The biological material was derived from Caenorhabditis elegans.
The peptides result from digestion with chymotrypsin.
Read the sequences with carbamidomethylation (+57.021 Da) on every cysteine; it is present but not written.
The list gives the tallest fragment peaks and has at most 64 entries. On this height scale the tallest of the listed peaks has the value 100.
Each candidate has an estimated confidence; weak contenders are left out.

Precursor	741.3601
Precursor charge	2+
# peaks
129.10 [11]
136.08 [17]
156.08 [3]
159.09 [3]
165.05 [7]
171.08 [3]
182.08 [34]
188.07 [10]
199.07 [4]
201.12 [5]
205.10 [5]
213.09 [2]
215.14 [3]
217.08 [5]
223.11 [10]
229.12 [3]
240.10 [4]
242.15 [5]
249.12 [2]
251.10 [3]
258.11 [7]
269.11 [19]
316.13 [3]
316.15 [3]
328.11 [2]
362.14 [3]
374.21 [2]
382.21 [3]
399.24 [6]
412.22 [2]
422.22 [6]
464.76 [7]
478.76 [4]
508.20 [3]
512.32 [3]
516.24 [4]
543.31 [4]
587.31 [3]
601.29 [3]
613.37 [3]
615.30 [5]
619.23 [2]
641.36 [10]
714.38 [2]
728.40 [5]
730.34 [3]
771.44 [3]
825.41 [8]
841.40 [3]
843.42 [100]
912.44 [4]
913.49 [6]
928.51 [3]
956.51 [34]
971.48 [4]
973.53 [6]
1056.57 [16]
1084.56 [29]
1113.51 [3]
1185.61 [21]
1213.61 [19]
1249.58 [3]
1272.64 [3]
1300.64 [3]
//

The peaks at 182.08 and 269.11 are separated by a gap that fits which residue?
The gap is 87.03, which matches serine (S), residue mass 87.03.

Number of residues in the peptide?
Length: 12 residues.

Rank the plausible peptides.
LERLESDLQESY (99%)

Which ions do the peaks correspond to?
843.42 (b7) | 956.51 (b8) | 182.08 (y1) | 1084.56 (b9) | 1185.61 (a10) | 1213.61 (b10) | 269.11 (y2) | 136.08 (immonium Y) | 1056.57 (a9) | 641.36 (b5) | 825.41 (b7-H2O) | 258.11 (QE internal) | 422.22 (b7^2) | 399.24 (b3) | 728.40 (b6) | 201.12 (DL-CO internal) | 217.08 (ES internal) | 242.15 (LQ internal) | 240.10 (QE-H2O internal) | 478.76 (b8^2) | 199.07 (ES-H2O internal) | 251.10 (y2-H2O) | 928.51 (a8) | 508.20 (y4-H2O) | 512.32 (b4) | 382.21 (b3-NH3) | 215.14 (a2) | 613.37 (a5) | 1300.64 (b11) | 316.15 (SDL internal) | 1272.64 (a11) | 229.12 (DL internal)

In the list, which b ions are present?
b3, b4, b5, b6, b7, b8, b9, b10 and b11.